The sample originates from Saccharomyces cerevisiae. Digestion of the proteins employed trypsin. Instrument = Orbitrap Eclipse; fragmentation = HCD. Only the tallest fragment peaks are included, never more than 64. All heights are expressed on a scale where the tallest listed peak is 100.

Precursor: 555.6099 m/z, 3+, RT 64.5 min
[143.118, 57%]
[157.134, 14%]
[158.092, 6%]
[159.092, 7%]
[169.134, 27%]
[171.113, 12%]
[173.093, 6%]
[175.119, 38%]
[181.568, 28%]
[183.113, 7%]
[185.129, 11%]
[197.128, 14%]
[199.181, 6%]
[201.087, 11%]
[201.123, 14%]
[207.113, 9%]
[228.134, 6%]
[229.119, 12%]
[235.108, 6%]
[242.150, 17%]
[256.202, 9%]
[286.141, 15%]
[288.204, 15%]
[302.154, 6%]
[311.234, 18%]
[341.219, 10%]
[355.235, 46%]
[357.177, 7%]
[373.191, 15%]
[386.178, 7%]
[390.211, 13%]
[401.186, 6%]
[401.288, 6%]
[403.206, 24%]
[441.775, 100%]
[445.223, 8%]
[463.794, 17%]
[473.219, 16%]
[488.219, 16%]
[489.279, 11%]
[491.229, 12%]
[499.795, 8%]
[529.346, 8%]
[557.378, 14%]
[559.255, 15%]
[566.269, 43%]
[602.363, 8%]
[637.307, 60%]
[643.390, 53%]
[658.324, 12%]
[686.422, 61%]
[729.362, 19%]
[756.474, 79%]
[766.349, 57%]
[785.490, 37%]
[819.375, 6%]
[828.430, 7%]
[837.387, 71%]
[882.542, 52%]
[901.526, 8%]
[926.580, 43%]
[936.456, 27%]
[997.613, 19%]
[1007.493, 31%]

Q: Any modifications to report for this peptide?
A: Yes, list acetylation on K6.

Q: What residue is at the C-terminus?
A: The residue is arginine (R).

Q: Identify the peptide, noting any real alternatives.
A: GIDAMK[Acetyl]AVAEAYNNR
Conf.: 0.99

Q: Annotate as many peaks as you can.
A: 837.387 [y7] | 637.307 [y5] | 766.349 [y6] | 143.118 [a2] | 566.269 [y4] | 175.119 [y1] | 1007.493 [y9] | 936.456 [y8] | 403.206 [y3] | 729.362 [b7] | 242.150 [internal-AVA] | 488.219 [b5] | 373.191 [internal-AMK[Acetyl]] | 286.141 [b3] | 658.324 [b6] | 171.113 [b2] | 341.219 [internal-K[Acetyl]AV] | 386.178 [y3-NH3] | 828.430 [b8] | 357.177 [b4] | 819.375 [y7-H2O] | 158.092 [y1-NH3]

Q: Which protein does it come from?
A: 26S proteasome regulatory subunit RPN6 (RPN6, Q12377), residues 295 to 309.

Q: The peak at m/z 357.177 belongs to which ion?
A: The ion b4 accounts for m/z 357.177: the first 4 residues (GIDA), charge 1+.

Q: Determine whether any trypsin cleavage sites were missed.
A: It has none.